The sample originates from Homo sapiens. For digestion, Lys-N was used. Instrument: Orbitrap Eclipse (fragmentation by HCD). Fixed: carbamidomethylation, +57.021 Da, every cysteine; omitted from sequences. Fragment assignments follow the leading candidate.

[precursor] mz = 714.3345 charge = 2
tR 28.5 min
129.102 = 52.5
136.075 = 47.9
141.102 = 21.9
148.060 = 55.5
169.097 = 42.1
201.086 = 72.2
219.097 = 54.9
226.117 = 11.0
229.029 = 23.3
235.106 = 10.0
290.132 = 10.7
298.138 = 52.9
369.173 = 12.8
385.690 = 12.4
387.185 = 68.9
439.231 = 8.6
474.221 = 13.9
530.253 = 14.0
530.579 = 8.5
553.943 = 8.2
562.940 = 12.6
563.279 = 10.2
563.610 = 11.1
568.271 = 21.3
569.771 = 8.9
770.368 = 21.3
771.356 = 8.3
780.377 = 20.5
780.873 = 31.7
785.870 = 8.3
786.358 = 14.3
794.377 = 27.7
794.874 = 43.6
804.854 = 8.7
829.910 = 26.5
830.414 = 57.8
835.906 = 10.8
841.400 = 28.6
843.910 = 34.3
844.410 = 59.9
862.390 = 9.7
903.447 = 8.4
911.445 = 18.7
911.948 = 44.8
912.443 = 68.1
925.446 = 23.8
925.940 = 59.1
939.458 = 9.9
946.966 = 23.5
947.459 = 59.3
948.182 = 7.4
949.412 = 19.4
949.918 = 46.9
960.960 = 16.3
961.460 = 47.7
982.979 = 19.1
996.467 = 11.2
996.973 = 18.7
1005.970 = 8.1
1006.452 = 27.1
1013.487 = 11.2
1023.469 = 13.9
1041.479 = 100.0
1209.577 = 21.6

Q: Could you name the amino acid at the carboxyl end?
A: It is alanine (A).

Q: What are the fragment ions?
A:
  219.10 y_2 +EA
  290.13 y_3 +A
  387.19 y_4 +P
  474.22 b_4
  770.37 b_7 +PQA
  385.69 b_7²⁺
  841.40 b_8 +A
  912.44 b_9 +A
  1041.48 b_10 +E
  569.77 b_11²⁺ +P
  1209.58 b_12 +A
  201.09 y_2-H2O
  369.17 y_4-H2O
  1023.47 b_10-H2O
  1013.49 a_10
  298.14 internal AEP
  439.23 internal PQAAA
  568.27 internal PQAAAE

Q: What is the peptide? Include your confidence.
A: KESEPQAAAEPAEA
How sure: 99%